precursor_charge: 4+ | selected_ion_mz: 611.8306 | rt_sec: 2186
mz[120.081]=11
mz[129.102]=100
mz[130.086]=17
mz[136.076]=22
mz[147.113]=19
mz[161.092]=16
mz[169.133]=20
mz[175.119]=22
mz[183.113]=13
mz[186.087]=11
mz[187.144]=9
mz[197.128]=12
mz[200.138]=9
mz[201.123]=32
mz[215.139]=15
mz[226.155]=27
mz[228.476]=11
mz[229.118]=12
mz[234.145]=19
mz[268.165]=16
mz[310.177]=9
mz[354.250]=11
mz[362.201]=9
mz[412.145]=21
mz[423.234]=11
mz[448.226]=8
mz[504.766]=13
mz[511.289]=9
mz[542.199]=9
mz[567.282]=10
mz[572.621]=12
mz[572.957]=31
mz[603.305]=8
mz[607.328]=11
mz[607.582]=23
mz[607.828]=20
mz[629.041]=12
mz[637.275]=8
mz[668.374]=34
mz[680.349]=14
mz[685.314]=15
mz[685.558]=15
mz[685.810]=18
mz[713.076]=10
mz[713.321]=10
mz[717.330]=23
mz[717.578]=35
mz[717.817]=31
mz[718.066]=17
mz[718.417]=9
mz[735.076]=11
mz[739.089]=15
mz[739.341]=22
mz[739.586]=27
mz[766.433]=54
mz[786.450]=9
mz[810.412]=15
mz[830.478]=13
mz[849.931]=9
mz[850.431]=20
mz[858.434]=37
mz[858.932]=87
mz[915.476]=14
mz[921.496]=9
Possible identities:
1. QDANMPKKPVLGSYRGQIVQSK | very likely, 90%
Elemental formula: C106H178N32O32S | Calculated monoisotopic mass: 2443.3006 Da | Error: -3.0 ppm | Matched intensity: 34% | Taxon: Homo sapiens | Neutral mass: 2443.293 Da
Fragment annotation:
129.102	y(1)-H2O
130.086	y(1)-NH3
136.076	Imm-Y
147.113	y(1)
234.145	y(2)
354.250	int. PKK
362.201	y(3)
412.145	b(4)-NH3
448.226	b(8)-H2O++
511.289	y(14)+++
542.199	b(5)-H2O
607.328	precursor-H2O++++
607.582	precursor-NH3++++
607.828	precursor-NH3++++ 13C
629.041	y(17)+++
668.374	y(12)++
766.433	y(14)++
830.478	y(15)++

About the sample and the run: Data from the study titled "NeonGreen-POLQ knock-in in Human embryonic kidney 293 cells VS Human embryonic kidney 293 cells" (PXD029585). In terms of species, the sample is from Homo sapiens. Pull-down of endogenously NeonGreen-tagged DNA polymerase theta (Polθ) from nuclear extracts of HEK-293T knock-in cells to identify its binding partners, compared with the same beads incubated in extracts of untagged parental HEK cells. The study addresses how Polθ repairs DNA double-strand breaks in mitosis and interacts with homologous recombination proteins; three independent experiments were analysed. Sample details: strain: HEK-293T; material: nuclear extract; extract: mNeonGreen-Trap immunoprecipitation. Proteolytic enzyme: trypsin. Spectra were acquired by HCD fragmentation; the instrument was Orbitrap Exploris 480.